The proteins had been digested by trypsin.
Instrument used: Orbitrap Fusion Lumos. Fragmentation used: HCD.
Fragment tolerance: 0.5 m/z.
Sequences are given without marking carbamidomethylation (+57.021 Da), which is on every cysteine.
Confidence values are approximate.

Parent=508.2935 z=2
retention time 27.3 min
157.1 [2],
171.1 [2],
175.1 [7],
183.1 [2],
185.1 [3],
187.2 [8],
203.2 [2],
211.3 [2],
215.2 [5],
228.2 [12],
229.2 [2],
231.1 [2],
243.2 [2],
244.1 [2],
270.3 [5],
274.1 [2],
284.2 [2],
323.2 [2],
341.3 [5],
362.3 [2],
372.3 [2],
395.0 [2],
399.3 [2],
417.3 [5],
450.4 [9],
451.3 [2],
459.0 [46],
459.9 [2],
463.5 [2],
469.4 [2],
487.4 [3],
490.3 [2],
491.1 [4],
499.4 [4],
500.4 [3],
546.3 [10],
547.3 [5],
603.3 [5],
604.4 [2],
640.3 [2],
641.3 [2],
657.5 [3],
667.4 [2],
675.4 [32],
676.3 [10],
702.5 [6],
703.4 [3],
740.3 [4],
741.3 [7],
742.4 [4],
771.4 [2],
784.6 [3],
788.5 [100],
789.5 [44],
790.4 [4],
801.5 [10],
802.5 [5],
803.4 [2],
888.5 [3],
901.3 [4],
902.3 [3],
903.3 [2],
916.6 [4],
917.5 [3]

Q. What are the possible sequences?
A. VKLEELER - 0.99

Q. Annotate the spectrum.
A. y1 = 175.1, b2 = 228.2, b3-H2O = 323.2, b3 = 341.3, y3-H2O = 399.3, y3 = 417.3, y7(2+) = 459.0, prec-H2O(2+) = 499.4, y4 = 546.3, y4 13C = 547.3, y5 = 675.4, y5 13C = 676.3, y6 = 788.5, y6 13C = 789.5, y7 = 916.6, y7 13C = 917.5

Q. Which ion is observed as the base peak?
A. The signal at m/z 788.5 corresponds to y6, namely the last 6 residues (LEELER), charge 1+.